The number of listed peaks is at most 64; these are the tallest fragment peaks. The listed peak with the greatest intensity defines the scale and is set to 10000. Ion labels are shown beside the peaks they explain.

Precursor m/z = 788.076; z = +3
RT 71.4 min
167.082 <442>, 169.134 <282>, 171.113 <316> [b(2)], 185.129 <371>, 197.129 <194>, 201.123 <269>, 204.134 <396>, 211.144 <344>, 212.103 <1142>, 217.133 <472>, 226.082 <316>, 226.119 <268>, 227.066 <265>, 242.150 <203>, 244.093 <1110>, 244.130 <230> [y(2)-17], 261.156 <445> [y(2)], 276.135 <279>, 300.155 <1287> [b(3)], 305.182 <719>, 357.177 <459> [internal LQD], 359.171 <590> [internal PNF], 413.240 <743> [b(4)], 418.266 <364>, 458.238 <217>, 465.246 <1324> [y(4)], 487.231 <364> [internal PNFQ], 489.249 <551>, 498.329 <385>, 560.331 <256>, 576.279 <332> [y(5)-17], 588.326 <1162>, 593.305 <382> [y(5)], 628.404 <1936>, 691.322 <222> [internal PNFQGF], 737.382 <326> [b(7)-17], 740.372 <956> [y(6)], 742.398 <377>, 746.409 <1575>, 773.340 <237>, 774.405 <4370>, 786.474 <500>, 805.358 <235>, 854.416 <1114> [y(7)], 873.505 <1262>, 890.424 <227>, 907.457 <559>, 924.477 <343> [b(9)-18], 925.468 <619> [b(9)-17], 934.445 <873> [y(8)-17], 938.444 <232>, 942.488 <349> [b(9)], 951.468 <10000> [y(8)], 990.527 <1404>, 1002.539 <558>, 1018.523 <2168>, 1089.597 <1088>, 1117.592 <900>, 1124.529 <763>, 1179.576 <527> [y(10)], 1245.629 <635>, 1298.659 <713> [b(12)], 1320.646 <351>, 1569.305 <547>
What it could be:
* LGELLNNSTLQDIPNFQGFNK	confident
Chemical formula: C105H164N28O34; Monoisotopic mass: 2361.1965 Da; Matched intensity: 43%; Neutral mass: 2361.206 Da; Residues the ladder does not order: L1-G2, L5-T9, L10-Q11, G18-F19, N20-K21

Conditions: Derived from Schistosoma mansoni. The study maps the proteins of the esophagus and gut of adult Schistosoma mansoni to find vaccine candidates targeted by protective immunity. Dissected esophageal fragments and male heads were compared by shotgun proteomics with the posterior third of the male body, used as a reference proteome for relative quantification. Recorded for this sample: material: esophageal fragment; time: adult, 45 days after mouse infection. Protease: trypsin.